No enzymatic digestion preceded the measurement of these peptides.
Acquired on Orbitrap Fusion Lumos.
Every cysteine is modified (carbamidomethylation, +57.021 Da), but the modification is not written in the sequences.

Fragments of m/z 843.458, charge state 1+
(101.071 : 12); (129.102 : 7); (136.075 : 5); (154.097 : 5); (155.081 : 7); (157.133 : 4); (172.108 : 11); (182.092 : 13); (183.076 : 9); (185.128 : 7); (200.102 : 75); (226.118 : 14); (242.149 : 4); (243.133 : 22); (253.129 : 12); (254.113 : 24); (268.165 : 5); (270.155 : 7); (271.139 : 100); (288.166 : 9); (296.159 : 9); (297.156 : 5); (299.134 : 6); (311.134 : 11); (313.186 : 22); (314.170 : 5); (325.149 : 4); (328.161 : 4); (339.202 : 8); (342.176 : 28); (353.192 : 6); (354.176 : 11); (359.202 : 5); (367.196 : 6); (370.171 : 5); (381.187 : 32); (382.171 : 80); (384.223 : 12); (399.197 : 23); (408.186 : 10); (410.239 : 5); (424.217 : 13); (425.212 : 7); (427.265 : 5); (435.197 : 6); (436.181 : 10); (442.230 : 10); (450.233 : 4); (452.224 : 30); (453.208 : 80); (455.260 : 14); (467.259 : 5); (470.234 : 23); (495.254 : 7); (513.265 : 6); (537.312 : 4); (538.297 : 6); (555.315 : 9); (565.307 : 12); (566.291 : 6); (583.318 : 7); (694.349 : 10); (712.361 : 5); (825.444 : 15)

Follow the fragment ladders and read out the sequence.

Precursor (1+) at m/z 843.458: neutral mass 842.451 Da.

b ions in order from the N-terminus, measured from a proton (1.007):
b2 200.102: +199.095 = a gap that may be A + Q (this step gives no order)
b3 271.139: +71.037 = A
b4 399.197: +128.058 = Q
b5 470.234: +71.037 = A
b6 583.318: +113.084 = L/I
b7 712.361: +129.043 = E
Mass difference, last b ion to MH+ minus H2O: 113.09 = L/I

Together the steps give <gap 199.095>AQALEL, with each open stretch written as its mass. L stands for leucine or isoleucine, which have the same mass.

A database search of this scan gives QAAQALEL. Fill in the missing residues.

QA accounts for the 199.095 gap (calc. 199.096).
Calculated mass 842.450 Da; observed 842.451 Da.

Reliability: 0.99
Peak labels: 101.07 = a(1); 157.13 = int AL-28; 172.11 = a(2); 185.13 = int AL; 200.10 = b(2); 243.13 = y(2)-18; 271.14 = b(3); 296.16 = int ALE-18; 313.19 = int QAL; 314.17 = int ALE; 342.18 = int AAQA; 381.19 = b(4)-18; 382.17 = b(4)-17; 384.22 = int AQAL; 399.20 = b(4); 442.23 = int QALE; 452.22 = b(5)-18; 453.21 = b(5)-17; 470.23 = b(5); 555.32 = y(5)-18; 565.31 = b(6)-18; 566.29 = b(6)-17; 583.32 = b(6); 694.35 = b(7)-18; 712.36 = b(7); 825.44 = precursor-18